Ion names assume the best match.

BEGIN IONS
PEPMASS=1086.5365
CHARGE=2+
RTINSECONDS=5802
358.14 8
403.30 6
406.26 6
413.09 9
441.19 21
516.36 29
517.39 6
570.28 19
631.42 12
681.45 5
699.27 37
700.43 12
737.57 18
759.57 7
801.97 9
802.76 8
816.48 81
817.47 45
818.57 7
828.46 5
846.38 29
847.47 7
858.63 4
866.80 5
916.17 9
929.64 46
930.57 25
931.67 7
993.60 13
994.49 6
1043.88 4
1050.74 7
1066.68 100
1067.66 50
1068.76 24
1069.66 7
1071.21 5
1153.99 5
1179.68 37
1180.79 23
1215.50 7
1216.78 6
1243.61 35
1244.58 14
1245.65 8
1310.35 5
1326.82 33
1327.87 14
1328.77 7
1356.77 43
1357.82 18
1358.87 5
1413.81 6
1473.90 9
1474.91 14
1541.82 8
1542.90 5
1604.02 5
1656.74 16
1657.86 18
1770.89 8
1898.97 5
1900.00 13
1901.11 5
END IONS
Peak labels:
y3	403.30
y4	516.36
y5	631.42
y6	759.57
y7	816.48
y8	929.64
y9	1066.68
y10	1179.68
y11	1326.82
y12	1473.90
y12 2+	737.57
y13 2+	801.97
y15 2+	916.17
b4	441.19
b5	570.28
b6	699.27
b7	846.38
b8	993.60
b10	1243.61
b11	1356.77
b12	1413.81
b13	1541.82
b14	1656.74
b16	1898.97
b6-H2O	681.45
b7-H2O	828.46
y4 isotope	517.39
b6 isotope	700.43
y7 isotope	817.47
b7 isotope	847.47
y8 isotope	930.57
b8 isotope	994.49
y9 isotope	1067.66
y10 isotope	1180.79
b10 isotope	1244.58
y11 isotope	1327.87
b11 isotope	1357.82
b13 isotope	1542.90
b14 isotope	1657.86
Plausible peptides:
* [Gln->pyro-Glu]-QTEVEEFFLHLGQDIEVR - 99%
Precursor mass error: +2.3 ppm
Backbone bonds with an ion: 14 of 17
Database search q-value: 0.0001
Protein's organism: Trypanosoma brucei
Measured neutral mass: 2171.058 Da

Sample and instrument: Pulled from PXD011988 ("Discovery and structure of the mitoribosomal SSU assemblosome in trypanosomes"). Taxon: Trypanosoma brucei brucei TREU927. Sample details: strain: TREU927; material: affinity-purified mitoribosomal small subunit assembly intermediate. The proteins had been digested by trypsin. Instrument for these spectra: LTQ Orbitrap Elite. Fragment tolerance: 0.5 m/z.